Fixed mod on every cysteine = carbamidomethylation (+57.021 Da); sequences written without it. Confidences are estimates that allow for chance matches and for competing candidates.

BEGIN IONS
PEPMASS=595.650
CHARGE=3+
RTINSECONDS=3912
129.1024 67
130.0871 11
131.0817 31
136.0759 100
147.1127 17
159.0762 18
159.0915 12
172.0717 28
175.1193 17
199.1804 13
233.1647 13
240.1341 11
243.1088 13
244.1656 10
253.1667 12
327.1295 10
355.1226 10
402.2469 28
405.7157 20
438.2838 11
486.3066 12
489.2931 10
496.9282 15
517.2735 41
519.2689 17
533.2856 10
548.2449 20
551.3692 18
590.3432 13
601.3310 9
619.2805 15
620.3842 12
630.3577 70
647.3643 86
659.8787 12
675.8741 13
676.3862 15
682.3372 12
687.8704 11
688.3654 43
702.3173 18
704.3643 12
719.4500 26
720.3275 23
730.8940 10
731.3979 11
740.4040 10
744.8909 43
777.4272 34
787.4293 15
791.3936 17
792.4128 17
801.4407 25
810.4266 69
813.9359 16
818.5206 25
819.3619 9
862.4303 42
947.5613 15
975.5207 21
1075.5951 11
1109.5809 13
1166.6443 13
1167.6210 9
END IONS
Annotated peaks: 147.1127 is y(1); 489.2931 is y(3); 590.3432 is y(4); 647.3643 is y(5); 810.4266 is y(6); 405.7157 is y(6)++; 1109.5809 is y(9); 675.8741 is y(11)++; 740.4040 is y(12)++; 813.9359 is y(13)++; 159.0762 is b(2); 791.3936 is b(7); 862.4303 is b(8); 975.5207 is b(9); 129.1024 is y(1)-H2O; 130.0871 is y(1)-NH3; 792.4128 is y(6)-H2O; 731.3979 is y(12)-H2O++; 131.0817 is a(2); 136.0759 is immonium Y; 159.0915 is immonium W
Top candidate: SAFEKLDALYGTWRK
Estimated confidence: 0.99
Competing matches: none in contention
Chemical formula: C83H125N21O23
Intensity explained: 44%
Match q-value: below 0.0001
Organism: Nasonia vitripennis

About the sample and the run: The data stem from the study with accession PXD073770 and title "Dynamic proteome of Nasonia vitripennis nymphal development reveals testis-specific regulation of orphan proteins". organism=Nasonia vitripennis. For digestion, trypsin was used. Spectra from Q Exactive HF.